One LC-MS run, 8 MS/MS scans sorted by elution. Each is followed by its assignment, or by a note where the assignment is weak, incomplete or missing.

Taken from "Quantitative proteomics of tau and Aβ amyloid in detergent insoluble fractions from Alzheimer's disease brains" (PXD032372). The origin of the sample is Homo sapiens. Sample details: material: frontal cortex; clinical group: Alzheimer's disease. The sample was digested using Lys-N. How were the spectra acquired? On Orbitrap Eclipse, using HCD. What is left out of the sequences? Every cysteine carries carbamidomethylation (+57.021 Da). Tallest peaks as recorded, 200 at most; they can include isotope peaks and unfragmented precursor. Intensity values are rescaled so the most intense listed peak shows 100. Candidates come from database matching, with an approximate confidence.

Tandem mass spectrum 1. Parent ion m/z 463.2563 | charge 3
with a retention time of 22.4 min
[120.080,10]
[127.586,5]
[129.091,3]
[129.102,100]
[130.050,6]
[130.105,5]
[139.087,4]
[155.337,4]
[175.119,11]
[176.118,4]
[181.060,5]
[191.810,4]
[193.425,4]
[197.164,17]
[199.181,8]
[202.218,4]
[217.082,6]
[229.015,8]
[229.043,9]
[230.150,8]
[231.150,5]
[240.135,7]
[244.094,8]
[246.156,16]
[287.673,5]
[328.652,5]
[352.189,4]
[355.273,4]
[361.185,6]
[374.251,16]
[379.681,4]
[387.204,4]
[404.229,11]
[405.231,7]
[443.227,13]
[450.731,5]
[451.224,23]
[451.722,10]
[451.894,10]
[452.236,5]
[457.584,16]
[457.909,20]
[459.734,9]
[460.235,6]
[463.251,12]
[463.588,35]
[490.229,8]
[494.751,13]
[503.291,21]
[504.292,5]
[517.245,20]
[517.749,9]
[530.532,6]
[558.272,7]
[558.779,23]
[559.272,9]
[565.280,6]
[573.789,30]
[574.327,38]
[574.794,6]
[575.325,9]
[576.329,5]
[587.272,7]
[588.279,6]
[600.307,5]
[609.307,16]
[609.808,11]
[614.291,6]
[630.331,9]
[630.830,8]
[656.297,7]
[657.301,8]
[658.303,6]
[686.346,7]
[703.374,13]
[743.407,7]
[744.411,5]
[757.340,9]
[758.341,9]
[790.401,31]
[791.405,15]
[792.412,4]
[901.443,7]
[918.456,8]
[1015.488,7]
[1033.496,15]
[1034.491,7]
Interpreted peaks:
175.119 y1
217.082 int(SE)
244.094 int(DQ)
246.156 y2
287.673 y5^2+
352.189 y6^2+
355.273 b3
374.251 y3
450.731 y8-18^2+
451.224 y8-17^2+
451.722 y8-17^2+ M+1
457.584 p-17^3+
459.734 y8^2+
460.235 y8^2+ M+1
503.291 y4
504.292 y4 M+1
517.245 y9^2+
517.749 y9^2+ M+1
565.280 y10-17^2+
573.789 y10^2+
574.327 y5
575.325 y5 M+1
576.329 y5 M+2
630.331 y11^2+
630.830 y11^2+ M+1
686.346 y6-17
703.374 y6
790.401 y7
791.405 y7 M+1
792.412 y7 M+2
901.443 y8-17
918.456 y8
1015.488 y9-18
1033.496 y9
1034.491 y9 M+1
Top hit: KILDQSEAEKAR (confidence 0.99)
Formula: C58H102N18O21 | Error: +0.3 ppm | Explained intensity: 44%

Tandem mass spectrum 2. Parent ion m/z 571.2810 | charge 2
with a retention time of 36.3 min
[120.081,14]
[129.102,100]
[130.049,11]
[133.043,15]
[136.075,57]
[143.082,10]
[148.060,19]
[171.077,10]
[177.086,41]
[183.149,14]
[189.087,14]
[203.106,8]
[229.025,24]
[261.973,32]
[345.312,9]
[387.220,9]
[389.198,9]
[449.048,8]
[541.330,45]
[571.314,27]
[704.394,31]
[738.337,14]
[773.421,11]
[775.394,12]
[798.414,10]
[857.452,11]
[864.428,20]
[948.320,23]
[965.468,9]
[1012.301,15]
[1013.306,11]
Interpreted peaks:
133.043 immonium C(cam)
136.075 immonium Y
177.086 y2
541.330 b5
704.394 b6
864.428 b7
965.468 b8
Top hit: KVIEAYCTSA (confidence 0.90)
Formula: C49H80N12O17S | Error: -0.9 ppm | Explained intensity: 34%

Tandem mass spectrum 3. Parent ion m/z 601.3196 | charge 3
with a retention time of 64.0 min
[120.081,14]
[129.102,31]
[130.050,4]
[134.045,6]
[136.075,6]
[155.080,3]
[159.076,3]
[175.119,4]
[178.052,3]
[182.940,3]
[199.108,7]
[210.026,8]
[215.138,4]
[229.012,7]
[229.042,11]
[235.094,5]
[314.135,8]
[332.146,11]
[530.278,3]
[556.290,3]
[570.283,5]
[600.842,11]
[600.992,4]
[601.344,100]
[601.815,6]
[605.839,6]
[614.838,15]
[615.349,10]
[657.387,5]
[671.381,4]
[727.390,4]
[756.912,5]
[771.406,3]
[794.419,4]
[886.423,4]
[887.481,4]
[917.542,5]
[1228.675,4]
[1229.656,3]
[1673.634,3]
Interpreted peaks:
134.045 y1
235.094 y2
314.135 y3-18
332.146 y3
605.839 b11-18^2+
614.838 b11^2+
671.381 b12^2+
727.390 b13-17^2+
1228.675 b11
Top hit: KTLTGKEIEIDIEPTD (confidence 0.90)
Formula: C78H132N18O30 | Error: +0.7 ppm | Explained intensity: 18%

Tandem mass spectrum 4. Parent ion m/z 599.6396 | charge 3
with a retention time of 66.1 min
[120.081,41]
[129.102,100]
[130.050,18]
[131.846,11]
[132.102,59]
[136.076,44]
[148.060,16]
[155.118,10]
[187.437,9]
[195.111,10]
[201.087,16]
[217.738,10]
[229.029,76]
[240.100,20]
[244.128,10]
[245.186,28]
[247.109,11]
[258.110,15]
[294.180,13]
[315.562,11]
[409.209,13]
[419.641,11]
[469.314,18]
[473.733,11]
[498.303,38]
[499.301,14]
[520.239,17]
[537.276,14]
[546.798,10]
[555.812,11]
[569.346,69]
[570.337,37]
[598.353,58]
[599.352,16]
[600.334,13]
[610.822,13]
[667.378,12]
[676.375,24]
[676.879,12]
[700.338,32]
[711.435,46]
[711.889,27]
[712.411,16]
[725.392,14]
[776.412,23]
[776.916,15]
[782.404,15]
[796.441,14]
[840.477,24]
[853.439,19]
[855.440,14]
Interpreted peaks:
120.081 immonium F
136.076 immonium Y
294.180 y2
409.209 y3
469.314 b4
520.239 y4-17
537.276 y4
700.338 y5
711.435 b6
840.477 b7
Top hit: KLQVELEQEYQDKF (confidence 0.99)
Formula: C81H125N19O27 | Error: -1.3 ppm | Explained intensity: 22%

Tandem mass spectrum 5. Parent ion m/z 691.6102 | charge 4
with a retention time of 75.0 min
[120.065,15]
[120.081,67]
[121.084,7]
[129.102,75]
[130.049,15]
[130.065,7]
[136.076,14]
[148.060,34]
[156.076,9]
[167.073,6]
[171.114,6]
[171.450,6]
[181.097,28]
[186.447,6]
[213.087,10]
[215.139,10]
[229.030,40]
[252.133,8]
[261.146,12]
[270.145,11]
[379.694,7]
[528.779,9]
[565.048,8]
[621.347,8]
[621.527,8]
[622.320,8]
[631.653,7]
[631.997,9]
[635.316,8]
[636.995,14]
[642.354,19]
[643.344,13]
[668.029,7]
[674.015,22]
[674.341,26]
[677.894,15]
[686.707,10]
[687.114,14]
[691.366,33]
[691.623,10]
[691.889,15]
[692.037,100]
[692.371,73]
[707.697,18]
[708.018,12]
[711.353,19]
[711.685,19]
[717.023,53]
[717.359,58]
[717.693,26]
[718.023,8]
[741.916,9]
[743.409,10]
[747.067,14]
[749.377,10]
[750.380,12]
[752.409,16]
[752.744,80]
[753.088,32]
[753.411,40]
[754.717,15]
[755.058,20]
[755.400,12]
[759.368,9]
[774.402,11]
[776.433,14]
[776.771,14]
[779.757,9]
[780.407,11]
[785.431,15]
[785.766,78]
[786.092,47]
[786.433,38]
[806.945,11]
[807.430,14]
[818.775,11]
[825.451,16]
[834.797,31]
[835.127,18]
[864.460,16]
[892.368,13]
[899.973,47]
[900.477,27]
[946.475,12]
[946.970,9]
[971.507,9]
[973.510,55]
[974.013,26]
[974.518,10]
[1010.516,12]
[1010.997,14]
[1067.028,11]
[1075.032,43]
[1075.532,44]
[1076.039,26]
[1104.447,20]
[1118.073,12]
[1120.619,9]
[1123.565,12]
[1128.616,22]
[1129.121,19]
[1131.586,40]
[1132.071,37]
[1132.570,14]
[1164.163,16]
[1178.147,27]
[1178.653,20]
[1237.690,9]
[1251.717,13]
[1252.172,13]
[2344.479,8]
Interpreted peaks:
120.065 y1
215.139 y2-18
674.015 b17^3+
674.341 y12-17^2+
687.114 p-18^4+
717.023 b18^3+
717.359 b18^3+ M+1
717.693 b18^3+ M+2
718.023 b18^3+ M+3
754.717 b19^3+
755.058 b19^3+ M+1
946.475 b16^2+
946.970 b16^2+ M+1
971.507 b8
1010.516 b17^2+
1075.032 b18^2+
1075.532 b18^2+ M+1
1076.039 b18^2+ M+2
1131.586 b19^2+
Top hit: KDEEEKLVSNNILHNQQELPTALT (confidence 0.90)
Formula: C118H195N33O43 | Error: +1.1 ppm | Explained intensity: 20%

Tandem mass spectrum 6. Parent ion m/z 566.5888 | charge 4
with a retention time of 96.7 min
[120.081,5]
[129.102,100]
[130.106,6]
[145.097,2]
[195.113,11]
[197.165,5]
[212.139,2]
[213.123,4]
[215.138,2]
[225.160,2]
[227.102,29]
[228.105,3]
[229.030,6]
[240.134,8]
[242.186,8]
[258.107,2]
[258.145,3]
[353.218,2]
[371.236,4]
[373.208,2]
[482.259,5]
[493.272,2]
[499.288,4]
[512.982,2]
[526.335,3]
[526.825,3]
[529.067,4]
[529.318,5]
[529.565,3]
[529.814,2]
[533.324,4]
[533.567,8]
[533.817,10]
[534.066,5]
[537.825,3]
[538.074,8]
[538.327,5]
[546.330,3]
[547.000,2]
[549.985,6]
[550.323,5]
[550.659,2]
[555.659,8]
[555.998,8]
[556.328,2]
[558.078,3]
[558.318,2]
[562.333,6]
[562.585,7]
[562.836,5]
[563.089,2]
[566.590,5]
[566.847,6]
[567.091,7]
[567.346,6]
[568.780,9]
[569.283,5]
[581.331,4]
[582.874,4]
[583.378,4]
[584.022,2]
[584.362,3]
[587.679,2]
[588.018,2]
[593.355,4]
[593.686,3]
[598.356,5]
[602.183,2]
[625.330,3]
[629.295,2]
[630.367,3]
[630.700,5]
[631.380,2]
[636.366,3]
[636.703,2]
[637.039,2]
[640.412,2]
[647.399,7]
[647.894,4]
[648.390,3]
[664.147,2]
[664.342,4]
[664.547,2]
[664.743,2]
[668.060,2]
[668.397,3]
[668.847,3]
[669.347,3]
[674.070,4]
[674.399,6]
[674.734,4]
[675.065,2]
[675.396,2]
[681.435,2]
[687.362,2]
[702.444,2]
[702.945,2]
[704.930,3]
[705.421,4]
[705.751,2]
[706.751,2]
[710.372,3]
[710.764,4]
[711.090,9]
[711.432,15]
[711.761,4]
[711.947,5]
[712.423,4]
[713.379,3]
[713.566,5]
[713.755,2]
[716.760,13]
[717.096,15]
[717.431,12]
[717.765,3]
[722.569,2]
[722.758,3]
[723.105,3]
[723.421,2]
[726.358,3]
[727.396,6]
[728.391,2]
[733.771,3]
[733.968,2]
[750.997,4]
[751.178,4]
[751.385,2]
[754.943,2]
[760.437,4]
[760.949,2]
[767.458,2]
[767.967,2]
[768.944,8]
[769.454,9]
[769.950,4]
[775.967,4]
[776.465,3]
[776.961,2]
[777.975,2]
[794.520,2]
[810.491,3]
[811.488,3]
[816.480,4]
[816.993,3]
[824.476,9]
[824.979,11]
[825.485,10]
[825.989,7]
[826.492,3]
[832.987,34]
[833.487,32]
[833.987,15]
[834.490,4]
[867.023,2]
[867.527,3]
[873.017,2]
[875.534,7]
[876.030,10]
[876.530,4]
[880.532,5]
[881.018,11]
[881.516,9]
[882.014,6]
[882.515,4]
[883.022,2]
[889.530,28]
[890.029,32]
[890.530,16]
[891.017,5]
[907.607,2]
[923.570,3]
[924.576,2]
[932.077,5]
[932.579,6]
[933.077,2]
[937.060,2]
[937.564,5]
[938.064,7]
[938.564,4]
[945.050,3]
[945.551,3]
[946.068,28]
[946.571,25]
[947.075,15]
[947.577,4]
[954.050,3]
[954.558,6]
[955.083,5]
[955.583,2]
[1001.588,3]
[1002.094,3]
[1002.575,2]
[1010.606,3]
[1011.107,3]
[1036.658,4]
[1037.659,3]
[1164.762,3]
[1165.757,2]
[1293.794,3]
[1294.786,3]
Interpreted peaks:
225.160 b2-17
227.102 y2-18
228.105 y2-18 M+1
242.186 b2
353.218 b3-18
373.208 y3
482.259 b4-17
499.288 b4
512.982 b13^3+
555.659 b14^3+
555.998 b14^3+ M+1
556.328 b14^3+ M+2
562.333 p-17^4+
562.585 p-17^4+ M+1
562.836 p-17^4+ M+2
563.089 p-17^4+ M+3
566.590 p^4+
581.331 b5-17
593.355 b15^3+
593.686 b15^3+ M+1
598.356 b5
640.412 y11^2+
704.930 y12^2+
710.372 b6-17
712.423 y18^3+
716.760 b18^3+
717.096 b18^3+ M+1
717.431 b18^3+ M+2
717.765 b18^3+ M+3
727.396 b6
760.437 b13-17^2+
824.476 b14-17^2+
824.979 y14-17^2+
825.485 y14-17^2+ M+1
825.989 y14-17^2+ M+2
826.492 y14-17^2+ M+3
832.987 b14^2+
833.487 b14^2+ M+1
833.987 b14^2+ M+2
834.490 b14^2+ M+3
880.532 b15-18^2+
881.018 b15-17^2+
881.516 b15-17^2+ M+1
882.014 b15-17^2+ M+2
882.515 b15-17^2+ M+3
889.530 b15^2+
890.029 b15^2+ M+1
890.530 b15^2+ M+2
937.060 b16-18^2+
937.564 b16-17^2+
938.064 b16-17^2+ M+1
938.564 b16-17^2+ M+2
946.068 b16^2+
946.571 b16^2+ M+1
947.075 b16^2+ M+2
947.577 b16^2+ M+3
1002.575 y17-18^2+
Top hit: KLEQVEKELLRVAQILKEP (confidence 0.99)
Formula: C102H179N27O30 | Error: -2.2 ppm | Explained intensity: 45%

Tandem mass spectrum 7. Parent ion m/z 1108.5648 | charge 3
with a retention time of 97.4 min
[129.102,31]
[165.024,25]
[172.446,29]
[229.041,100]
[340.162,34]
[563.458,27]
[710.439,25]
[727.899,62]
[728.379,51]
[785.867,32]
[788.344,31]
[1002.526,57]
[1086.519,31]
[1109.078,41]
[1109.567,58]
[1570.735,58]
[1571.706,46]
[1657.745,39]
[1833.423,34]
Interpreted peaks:
340.162 int(PQN)
727.899 b13^2+
785.867 y15^2+
788.344 y7
1002.526 b9
1570.735 y15
1657.745 y16
Top hit: KAAPYWITAPQNLVLSPGEDGTLICRANGNP (confidence 0.60)

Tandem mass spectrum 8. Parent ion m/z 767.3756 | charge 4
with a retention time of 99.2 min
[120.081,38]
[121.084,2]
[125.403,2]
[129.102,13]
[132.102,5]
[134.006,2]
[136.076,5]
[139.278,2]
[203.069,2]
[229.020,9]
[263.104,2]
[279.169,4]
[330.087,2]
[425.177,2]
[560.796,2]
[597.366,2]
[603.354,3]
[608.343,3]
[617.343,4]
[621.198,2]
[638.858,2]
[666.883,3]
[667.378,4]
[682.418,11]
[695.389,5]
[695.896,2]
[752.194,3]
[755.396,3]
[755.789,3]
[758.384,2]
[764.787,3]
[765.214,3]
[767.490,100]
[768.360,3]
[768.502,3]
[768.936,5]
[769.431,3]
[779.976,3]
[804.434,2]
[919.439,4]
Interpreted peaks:
120.081 immonium F
121.084 immonium F M+1
129.102 b2^2+
132.102 y1
263.104 int(FD)
279.169 y2
425.177 int(SEAH)
560.796 b10^2+
608.343 b11-18^2+
617.343 b11^2+
666.883 b12^2+
695.389 b13^2+
695.896 b13^2+ M+1
Top hit: KKFISDKDASIVGFFDDSFSEAHSEFL (confidence 0.90)
Formula: C141H204N32O45 | Error: +2.4 ppm | Explained intensity: 31%